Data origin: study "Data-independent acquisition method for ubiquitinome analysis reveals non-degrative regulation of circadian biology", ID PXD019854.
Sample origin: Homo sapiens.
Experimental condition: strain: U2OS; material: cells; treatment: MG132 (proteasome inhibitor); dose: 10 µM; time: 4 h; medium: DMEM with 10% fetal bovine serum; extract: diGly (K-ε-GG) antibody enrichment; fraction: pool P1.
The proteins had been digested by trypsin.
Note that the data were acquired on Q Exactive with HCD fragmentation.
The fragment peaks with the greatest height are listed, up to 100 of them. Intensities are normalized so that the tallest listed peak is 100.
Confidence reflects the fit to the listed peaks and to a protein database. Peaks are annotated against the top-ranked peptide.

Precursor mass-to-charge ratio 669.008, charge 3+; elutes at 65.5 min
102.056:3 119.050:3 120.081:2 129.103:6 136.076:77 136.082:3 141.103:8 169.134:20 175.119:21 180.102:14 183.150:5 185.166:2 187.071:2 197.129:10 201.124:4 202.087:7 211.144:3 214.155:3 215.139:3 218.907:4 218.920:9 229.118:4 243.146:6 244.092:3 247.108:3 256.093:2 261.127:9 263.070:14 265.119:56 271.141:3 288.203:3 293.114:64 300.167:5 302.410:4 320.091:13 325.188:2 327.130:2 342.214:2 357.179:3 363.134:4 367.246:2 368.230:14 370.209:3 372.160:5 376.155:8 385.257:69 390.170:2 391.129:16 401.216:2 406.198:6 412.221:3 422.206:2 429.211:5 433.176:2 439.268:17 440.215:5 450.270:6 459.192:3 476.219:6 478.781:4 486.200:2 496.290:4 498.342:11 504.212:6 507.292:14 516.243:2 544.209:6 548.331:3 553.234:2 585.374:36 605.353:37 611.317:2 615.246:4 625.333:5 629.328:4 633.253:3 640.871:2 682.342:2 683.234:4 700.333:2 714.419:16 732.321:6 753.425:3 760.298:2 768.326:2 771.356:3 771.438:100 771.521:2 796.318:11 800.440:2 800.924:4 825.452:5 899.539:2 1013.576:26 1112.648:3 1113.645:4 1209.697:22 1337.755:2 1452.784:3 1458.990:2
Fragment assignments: 175.119 -> y1+ +R, 288.203 -> y2+ +I, 385.257 -> y3+ +P, 498.342 -> y4+ +I, 585.374 -> y5+ +S, 714.419 -> y6+ +E, 771.438 -> y7+ +G, 1013.576 -> y8+ +K(gg), 507.292 -> y8++, 1112.648 -> y9+ +V, 1209.697 -> y10+ +P, 605.353 -> y10++, 640.871 -> y11++ +A, 1337.755 -> y12+ +G, 1452.784 -> y13+ +D, 293.114 -> b2+ +YE, 406.198 -> b3+ +I, 553.234 -> b4+ +M(ox), 796.318 -> b7+ +DGA, 367.246 -> y3-H2O+, 368.230 -> y3-NH3+, 753.425 -> y7-H2O+, 732.321 -> b7-CH4SO+, 265.119 -> a2+, 768.326 -> a7+, 169.134 -> internal PV-CO, 183.150 -> internal IP-CO, 187.071 -> internal GE, 197.129 -> internal PV, 201.124 -> internal SI, 211.144 -> internal IP, 244.092 -> internal DGA, 261.127 -> internal IM(ox), 263.070 -> internal M(ox)D, 300.167 -> internal K(gg)G, 320.091 -> internal M(ox)DG, 325.188 -> internal GAPV, 342.214 -> internal VK(gg), 372.160 -> internal EIM(ox)-H2O, 376.155 -> internal IM(ox)D, 390.170 -> internal EIM(ox), 391.129 -> internal M(ox)DGA, 429.211 -> internal K(gg)GE, 433.176 -> internal IM(ox)DG, 439.268 -> internal PVK(gg), 496.290 -> internal PVK(gg)G, 516.243 -> internal K(gg)GES, 625.333 -> internal PVK(gg)GE, 102.056 -> imm E, 136.076 -> imm Y, 1113.645 -> y9+ isotope
Likeliest peptide: YEIM(ox)DGAPVK(gg)GESIPIR, almost certain
PTMs: oxidation on M4 and a diglycine remnant of ubiquitin on K10
Formula: C87H141N23O29S
Source protein: Vacuolar protein sorting-associated protein 26A (VPS26A, O75436)
Protein positions: 233-249
Organism: Homo sapiens
Neutral mass: 2004.002 Da
Order taken from the database: Y1-E2